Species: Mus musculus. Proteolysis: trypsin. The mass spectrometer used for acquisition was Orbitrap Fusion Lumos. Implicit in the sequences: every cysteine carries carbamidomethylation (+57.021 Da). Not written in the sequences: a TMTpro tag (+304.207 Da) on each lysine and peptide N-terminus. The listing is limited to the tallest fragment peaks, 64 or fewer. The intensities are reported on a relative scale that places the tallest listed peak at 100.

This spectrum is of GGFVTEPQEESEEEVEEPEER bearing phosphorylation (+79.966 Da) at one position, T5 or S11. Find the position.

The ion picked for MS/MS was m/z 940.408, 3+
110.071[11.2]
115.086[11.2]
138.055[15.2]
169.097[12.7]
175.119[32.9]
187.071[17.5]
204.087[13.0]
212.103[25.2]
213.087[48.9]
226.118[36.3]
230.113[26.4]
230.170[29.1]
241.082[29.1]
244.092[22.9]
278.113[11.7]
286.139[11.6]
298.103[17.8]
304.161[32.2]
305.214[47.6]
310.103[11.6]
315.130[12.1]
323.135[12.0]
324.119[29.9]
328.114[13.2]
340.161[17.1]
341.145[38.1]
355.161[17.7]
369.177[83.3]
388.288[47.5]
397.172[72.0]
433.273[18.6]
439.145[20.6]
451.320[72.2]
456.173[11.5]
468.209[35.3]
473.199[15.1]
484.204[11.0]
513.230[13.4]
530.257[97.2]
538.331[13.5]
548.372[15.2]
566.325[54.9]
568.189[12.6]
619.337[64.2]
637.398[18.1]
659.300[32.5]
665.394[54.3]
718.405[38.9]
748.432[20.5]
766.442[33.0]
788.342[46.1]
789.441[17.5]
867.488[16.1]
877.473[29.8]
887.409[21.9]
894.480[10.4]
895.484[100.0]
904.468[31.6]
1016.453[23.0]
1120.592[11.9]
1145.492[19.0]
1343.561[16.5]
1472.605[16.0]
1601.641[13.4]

The modification lies on S11, hence GGFVTEPQEES[Phospho]EEEVEEPEER. With the modification on S11 there is a fit to b5 at 766.442, b6 at 895.484 and b8 at 1120.592; with it on T5 there is not.

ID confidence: 0.99
Explained peaks: 175.119 is y1; 304.161 is y2; 530.257 is y4; 659.300 is y5; 788.342 is y6; 887.409 is y7; 1016.453 is y8; 1145.492 is y9; 566.325 is b3; 665.394 is b4; 766.442 is b5; 895.484 is b6; 1120.592 is b8; 513.230 is y4-NH3; 1343.561 is y11-H3PO4; 1472.605 is y12-H3PO4; 1601.641 is y13-H3PO4; 748.432 is b5-H2O; 877.473 is b6-H2O; 538.331 is a3; 637.398 is a4; 867.488 is a6; 355.161 is int(EPQ); 484.204 is int(EPQE); 305.214 is tag ion